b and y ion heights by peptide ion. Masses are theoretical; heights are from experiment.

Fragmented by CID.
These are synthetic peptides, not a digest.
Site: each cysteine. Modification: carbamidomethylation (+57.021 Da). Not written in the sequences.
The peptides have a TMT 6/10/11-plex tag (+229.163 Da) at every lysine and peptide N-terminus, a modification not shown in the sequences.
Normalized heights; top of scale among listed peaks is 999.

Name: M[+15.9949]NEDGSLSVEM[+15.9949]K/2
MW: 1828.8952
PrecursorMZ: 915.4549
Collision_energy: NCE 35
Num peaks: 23
376.276 70 y1
377.206 50 b1
491.249 20 b2
523.311 150 y2
620.291 90 b3
652.354 110 y3
670.334 40 y10++
735.318 799 b4
751.422 60 y4
792.340 20 b5
838.454 210 y5
879.372 60 b6
951.538 60 y6
992.456 100 b7
1038.570 30 y7
1079.488 40 b8
1095.592 999 y8
1178.556 80 b9
1210.619 120 y9
1307.599 150 b10
1339.661 30 y10
1453.704 80 y11
1454.634 70 b11

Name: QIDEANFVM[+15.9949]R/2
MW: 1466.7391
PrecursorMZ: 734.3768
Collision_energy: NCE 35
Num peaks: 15
358.229 210 b1
471.313 130 b2
568.291 20 y4
586.340 999 b3
682.334 40 y5
715.382 200 b4
753.371 110 y6
786.419 70 b5
882.414 500 y7
900.462 130 b6
997.441 110 y8
1047.531 190 b7
1110.525 120 y9
1146.599 140 b8
1293.635 50 b9

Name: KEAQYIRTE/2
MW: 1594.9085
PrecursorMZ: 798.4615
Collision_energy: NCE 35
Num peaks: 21
249.108 10 y2
341.182 10 y5++
405.209 120 y3
458.287 330 b4++
505.251 20 y8++
518.293 70 y4
539.818 519 b5++
587.428 370 b1
596.361 539 b6++
674.411 999 b7++
681.357 160 y5
716.471 749 b2
724.935 420 b8++
787.508 120 b3
809.415 50 y6
880.452 689 y7
915.566 230 b4
1009.495 320 y8
1078.630 210 b5
1191.714 170 b6
1347.815 20 b7

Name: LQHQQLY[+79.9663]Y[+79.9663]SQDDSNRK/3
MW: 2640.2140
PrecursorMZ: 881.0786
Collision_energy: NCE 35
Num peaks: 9
367.230 20 y4++
376.276 10 y1
424.743 30 y5++
471.313 10 b2
736.430 10 b4
832.831 30 y10++
839.865 20 b10++
848.479 999 y5
864.489 30 b5

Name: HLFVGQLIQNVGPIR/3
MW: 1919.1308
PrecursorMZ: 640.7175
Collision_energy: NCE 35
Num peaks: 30
314.194 10 b3++
363.729 20 b4++
367.229 30 b1
385.256 310 y3
392.227 50 y7++
442.277 579 y4
448.769 30 y8++
456.269 310 b6++
480.313 20 b2
505.311 50 y9++
512.811 559 b7++
541.346 160 y5
569.341 529 y10++
597.851 40 y11++
627.382 120 b3
633.382 140 b9++
655.389 180 y6
690.404 270 b10++
726.450 90 b4
739.938 999 b11++
768.448 380 b12++
777.462 20 y14++
783.471 330 b5
816.975 20 b13++
873.517 260 b14++
896.531 190 y8
911.530 40 b6
1009.615 40 y9
1024.614 40 b7
1137.674 30 y10